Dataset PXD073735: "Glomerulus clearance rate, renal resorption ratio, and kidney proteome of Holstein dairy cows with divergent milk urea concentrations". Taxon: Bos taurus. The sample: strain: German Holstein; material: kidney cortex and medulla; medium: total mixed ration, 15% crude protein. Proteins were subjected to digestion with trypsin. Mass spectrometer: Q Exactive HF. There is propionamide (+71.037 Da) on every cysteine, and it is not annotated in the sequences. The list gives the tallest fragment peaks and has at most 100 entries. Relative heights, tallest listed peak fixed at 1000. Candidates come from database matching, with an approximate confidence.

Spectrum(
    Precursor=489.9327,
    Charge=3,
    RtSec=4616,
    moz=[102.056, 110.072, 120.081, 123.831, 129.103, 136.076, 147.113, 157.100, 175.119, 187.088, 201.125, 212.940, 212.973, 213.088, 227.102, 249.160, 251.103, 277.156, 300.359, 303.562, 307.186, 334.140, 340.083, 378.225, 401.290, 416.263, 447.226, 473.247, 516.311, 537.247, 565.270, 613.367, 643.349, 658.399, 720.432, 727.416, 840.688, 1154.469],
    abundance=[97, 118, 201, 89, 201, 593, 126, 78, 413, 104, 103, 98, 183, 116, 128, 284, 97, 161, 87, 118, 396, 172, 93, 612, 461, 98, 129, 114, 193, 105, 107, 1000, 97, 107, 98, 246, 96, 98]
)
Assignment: YLSYTLNPDLIR
Estimated probability: 0.99
Precursor mass error: -0.4 ppm; Bonds covered: 6 of 11; Protein match: Aminopeptidase N (ANPEP, P79098); Residues: 843-854; Protein's organism: Bos taurus; Observed mass: 1466.776 Da; Order not fixed by the main ion series: Y1-L2, S3-L6
Fragment assignments:
175.119  y1+ +R
401.290  y3+ +LI
516.311  y4+ +D
613.367  y5+ +P
307.186  y5++
727.416  y6+ +N
277.156  b2+ +YL
249.160  a2+
201.125  int(LS)
213.088  int(PD)
251.103  int(SY)
136.076  immonium Y